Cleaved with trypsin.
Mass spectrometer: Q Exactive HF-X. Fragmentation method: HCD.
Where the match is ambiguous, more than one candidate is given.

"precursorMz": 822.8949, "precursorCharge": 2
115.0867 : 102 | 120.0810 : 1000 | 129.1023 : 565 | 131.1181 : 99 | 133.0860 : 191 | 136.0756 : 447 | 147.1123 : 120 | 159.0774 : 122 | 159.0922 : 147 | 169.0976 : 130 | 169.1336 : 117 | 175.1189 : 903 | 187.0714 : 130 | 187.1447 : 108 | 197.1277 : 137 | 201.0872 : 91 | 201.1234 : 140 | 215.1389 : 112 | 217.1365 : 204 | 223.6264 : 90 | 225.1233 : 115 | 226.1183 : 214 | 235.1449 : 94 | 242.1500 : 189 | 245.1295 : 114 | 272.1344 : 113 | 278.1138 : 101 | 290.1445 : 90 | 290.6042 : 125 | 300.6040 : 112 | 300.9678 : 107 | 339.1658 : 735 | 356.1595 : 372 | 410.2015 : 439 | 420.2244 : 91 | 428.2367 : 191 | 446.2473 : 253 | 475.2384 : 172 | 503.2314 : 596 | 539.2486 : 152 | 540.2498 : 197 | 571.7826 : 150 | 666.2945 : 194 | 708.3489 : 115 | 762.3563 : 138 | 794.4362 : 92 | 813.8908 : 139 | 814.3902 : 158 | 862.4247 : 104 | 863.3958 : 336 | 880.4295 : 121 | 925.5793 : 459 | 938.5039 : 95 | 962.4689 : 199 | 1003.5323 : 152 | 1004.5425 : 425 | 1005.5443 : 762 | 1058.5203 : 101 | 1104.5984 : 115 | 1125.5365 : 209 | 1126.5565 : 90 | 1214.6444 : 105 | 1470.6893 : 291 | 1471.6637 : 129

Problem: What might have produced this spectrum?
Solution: (pyro)-QMLFYVTAFDRDR
Estimated confidence: near certain

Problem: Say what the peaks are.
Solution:
* 120.0810 = F immonium
* 136.0756 = Y immonium
* 175.1189 = y1
* 201.1234 = internal VT
* 217.1365 = internal ML-CO
* 245.1295 = internal ML
* 272.1344 = y2-H2O
* 290.1445 = y2
* 356.1595 = b3
* 428.2367 = y3-H2O
* 446.2473 = y3
* 475.2384 = a4
* 503.2314 = b4
* 571.7826 = y9 2+
* 666.2945 = b5
* 708.3489 = y5
* 762.3563 = y6-NH3
* 813.8908 = precursor-H2O 2+
* 814.3902 = precursor-NH3 2+
* 862.4247 = y7-H2O
* 863.3958 = y7-NH3
* 880.4295 = y7
* 962.4689 = y8-NH3
* 1125.5365 = y9-NH3
* 1470.6893 = b12

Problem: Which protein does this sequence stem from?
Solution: E3 ubiquitin-protein ligase TRIP12 (TRIP12, Q14669), residues 1548 to 1560.